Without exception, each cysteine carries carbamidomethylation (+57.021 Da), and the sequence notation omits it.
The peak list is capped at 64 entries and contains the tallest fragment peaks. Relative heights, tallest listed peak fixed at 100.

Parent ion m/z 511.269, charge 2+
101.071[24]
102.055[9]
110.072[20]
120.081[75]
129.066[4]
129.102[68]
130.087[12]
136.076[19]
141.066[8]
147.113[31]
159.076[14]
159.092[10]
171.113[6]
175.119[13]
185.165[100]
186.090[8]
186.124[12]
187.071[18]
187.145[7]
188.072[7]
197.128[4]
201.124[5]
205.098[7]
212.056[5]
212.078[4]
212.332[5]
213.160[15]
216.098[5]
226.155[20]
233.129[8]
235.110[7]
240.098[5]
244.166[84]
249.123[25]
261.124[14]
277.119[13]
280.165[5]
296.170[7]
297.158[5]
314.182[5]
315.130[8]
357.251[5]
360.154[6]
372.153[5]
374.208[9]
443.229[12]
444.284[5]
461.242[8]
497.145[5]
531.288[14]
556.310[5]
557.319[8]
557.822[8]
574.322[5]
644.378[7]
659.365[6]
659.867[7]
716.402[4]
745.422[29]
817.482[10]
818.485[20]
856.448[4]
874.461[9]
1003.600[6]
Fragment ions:
ion	m/z
immonium F	120.08
y6	745.42
a2	249.12
y4	531.29
y1	175.12
b2	277.12
immonium E	102.06
y7	874.46
y5	644.38
b3-H2O	360.15
y7-H2O	856.45
Call: FETINLER [90%]
Modifications: none | Protein's organism: Saccharomyces cerevisiae

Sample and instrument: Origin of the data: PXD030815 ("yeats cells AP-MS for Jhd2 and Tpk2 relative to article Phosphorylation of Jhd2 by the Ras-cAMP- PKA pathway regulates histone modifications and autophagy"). Origin (species): Saccharomyces cerevisiae. Conditions of this sample: material: affinity-purified protein complexes from cell lysate; medium: YPD rich medium; time: grown to OD600 1.0; extract: anti-FLAG or IgG bead affinity purification, on-bead trypsin digest. Proteins were cut into peptides with trypsin. The peptide ions were fragmented by HCD; the mass spectrometer was Q Exactive HF.